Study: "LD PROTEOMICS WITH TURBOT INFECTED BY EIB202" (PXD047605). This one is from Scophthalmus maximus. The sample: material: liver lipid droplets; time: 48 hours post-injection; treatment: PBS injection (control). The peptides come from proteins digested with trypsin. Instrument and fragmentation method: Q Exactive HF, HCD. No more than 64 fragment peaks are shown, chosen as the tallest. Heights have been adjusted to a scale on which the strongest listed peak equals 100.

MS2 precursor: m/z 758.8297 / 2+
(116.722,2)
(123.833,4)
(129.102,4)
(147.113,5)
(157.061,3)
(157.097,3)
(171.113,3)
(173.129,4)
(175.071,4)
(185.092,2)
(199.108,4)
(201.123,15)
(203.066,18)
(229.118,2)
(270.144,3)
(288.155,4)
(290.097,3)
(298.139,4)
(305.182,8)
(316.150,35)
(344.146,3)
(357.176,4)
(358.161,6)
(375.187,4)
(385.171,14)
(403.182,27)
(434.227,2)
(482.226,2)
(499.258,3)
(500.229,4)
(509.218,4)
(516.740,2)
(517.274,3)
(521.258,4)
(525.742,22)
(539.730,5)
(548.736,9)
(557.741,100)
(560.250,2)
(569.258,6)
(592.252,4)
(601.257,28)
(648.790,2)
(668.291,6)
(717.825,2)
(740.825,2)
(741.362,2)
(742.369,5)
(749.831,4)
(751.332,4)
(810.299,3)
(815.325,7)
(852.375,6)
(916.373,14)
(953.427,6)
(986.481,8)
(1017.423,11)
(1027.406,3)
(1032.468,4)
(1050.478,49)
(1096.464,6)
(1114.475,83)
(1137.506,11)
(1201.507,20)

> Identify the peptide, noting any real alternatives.
SDLSPTTM(ox)M(ox)SEGTK
How sure: very high, 99%

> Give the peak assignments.
129.102: y1-H2O, 147.113: y1, 157.097: internal SP-CO, 171.113: internal PT-CO, 173.129: internal LS-CO, 175.071: a2, 185.092: internal SP, 199.108: internal PT, 201.123: internal LS, 203.066: b2, 229.118: internal DL, 288.155: a3, 298.139: b3-H2O, 305.182: y3, 316.150: b3, 375.187: a4, 385.171: b4-H2O, 403.182: b4, 434.227: y4, 482.226: b5-H2O, 509.218: y9++, 521.258: y5, 525.742: y10-CH4SO++, 548.736: y10-H2O++, 557.741: y10++, 569.258: y11-CH4SO++, 592.252: y11-H2O++, 601.257: y11++, 648.790: y12-H2O++, 668.291: y6, 749.831: parent-H2O++, 751.332: y7-CH4SO, 815.325: y7, 852.375: y8-CH4SO, 916.373: y8, 953.427: y9-CH4SO, 1017.423: y9, 1050.478: y10-CH4SO, 1096.464: y10-H2O, 1114.475: y10, 1137.506: y11-CH4SO, 1201.507: y11

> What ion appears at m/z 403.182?
m/z 403.182 is due to b4, that is, the first 4 residues (SDLS), charge 1+.

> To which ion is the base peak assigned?
Assignment for m/z 557.741: y10++, i.e. the last 10 residues (PTTMMSEGTK), charge 2+.

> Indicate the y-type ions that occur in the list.
y1, y3, y4, y5, y6, y7, y8, y9, y10 and y11.

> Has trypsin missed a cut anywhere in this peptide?
It has none.